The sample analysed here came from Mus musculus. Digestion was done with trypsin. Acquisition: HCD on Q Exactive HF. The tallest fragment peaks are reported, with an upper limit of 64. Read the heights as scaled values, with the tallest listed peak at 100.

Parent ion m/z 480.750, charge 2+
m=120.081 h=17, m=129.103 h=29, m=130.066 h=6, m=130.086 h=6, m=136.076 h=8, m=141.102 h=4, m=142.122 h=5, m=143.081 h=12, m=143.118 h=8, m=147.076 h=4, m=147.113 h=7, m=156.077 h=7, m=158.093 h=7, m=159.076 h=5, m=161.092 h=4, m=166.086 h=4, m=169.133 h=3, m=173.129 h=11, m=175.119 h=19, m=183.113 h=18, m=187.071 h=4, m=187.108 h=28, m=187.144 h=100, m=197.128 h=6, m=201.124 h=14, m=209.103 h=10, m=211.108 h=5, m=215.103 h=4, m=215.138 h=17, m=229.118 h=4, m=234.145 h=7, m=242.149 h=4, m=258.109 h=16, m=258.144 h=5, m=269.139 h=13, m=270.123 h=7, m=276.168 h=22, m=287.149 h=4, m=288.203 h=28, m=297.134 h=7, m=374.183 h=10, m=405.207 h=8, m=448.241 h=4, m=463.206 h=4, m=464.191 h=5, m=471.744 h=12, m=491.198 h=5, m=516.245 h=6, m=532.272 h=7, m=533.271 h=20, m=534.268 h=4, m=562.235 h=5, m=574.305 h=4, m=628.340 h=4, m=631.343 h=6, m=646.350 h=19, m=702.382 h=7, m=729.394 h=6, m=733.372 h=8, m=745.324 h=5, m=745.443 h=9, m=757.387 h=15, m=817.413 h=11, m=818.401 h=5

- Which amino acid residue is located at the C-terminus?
  Arginine, i.e. R.

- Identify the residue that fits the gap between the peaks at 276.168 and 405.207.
  The two peaks differ by 129.039; this matches glutamate (E), residue mass 129.043.

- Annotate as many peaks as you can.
  - 175.119: y1
- 276.168: y2
- 405.207: y3
- 533.271: y4
- 646.350: y5
- 158.093: y1-NH3
- 516.245: y4-NH3
- 628.340: y5-H2O
- 297.134: b2-H2O
- 287.149: a2
- 471.744: p-H2O²⁺

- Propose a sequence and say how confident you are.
  QWIQETR (prob. 0.99)

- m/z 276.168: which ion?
  m/z 276.168 represents y2, namely the last 2 residues (TR), charge 1+.

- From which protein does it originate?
  Spectrin alpha chain, erythrocytic 1 (Spta1, P08032), residues 2167 to 2173; the same sequence is also encoded elsewhere (other genes: 1).

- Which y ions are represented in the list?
  y1, y2, y3, y4 and y5.

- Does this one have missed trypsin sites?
  No missed cleavages.